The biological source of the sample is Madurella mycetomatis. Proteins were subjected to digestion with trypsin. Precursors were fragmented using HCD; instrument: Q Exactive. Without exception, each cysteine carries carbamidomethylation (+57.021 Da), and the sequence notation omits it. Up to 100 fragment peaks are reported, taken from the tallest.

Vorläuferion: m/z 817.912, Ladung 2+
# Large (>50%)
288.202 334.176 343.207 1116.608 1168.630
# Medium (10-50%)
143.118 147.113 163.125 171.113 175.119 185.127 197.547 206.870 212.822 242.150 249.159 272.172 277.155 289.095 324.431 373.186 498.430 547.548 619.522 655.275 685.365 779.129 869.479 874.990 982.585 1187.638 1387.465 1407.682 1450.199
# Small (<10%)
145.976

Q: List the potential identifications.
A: GDFFGELALLNDAPR
P(correct): 99%

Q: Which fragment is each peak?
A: 1168.630 -> y11+ | 343.207 -> y3+ | 175.119 -> y1+ | 869.479 -> y8+ | 982.585 -> y9+ | 272.172 -> y2+ | 685.365 -> y6+

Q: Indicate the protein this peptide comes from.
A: cAMP-dependent protein kinase regulatory subunit (MMYC01_203258, A0A175W6U6), residues 323 to 337.

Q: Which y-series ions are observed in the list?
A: y1, y2, y3, y6, y8, y9 and y11.

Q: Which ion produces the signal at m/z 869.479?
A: m/z 869.479: y8+, the last 8 residues (ALLNDAPR), charge 1+.